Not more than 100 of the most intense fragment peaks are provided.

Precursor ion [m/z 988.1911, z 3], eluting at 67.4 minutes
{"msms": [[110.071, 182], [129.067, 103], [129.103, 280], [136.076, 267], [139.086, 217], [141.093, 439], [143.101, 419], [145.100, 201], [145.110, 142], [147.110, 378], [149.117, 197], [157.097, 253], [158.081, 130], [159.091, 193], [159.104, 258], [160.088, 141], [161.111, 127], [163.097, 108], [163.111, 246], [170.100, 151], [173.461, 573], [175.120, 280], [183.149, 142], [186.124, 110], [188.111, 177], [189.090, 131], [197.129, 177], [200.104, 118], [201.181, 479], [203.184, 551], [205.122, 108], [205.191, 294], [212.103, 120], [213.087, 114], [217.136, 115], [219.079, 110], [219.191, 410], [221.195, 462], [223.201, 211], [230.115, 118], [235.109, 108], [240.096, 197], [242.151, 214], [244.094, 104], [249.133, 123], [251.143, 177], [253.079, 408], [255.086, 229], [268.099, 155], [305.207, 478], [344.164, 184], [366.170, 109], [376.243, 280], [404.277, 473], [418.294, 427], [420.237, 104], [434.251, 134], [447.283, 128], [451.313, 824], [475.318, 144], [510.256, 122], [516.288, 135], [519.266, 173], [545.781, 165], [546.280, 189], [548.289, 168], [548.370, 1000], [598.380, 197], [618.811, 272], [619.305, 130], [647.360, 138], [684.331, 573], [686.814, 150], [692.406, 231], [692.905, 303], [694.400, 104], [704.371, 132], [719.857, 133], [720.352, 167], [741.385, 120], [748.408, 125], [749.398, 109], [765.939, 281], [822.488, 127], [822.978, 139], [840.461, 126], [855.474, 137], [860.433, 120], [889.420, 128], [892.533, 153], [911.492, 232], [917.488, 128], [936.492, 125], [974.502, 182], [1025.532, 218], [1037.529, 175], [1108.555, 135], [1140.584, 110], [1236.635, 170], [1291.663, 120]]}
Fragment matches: 451.313 y1 +K[+304.2054]; 548.370 y2 +P; 892.533 y6; 404.277 b1 +[+304.2054]-V; 475.318 b2 +A; 936.492 b6; 1037.529 b7 +T; 1108.555 b8 +A; 1236.635 b9 +Q; 855.474 y13-NH3^2+
Plausible peptides:
#1 [+304.2054]-VAM[+15.9949]QDATAQMAMLQFISSGLPK[+304.2054] | high
Modifications: an iTRAQ 8-plex tag on the N-terminus, oxidation on M3 and an iTRAQ 8-plex tag on K22; Monoisotopic mass: 2961.5587 Da; Mass error: -2.4 ppm; Share of listed intensity explained: 15%; Order not fixed by the main ion series: M3-A6, M10-I16, S17-L20

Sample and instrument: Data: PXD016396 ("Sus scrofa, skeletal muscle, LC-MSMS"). Sample origin: Sus scrofa domesticus. Conditions of this sample: run type: fraction series; strain: Duroc x Landrace x Large White crossbred; material: longissimus dorsi skeletal muscle; multiplexed diets: control (1.31% lysine), lysine deficiency (0.83% lysine), lysine rescue, pooled reference; fraction: 12. The proteins had been digested by trypsin. The measurements used Orbitrap Fusion as the mass spectrometer and HCD for fragmentation.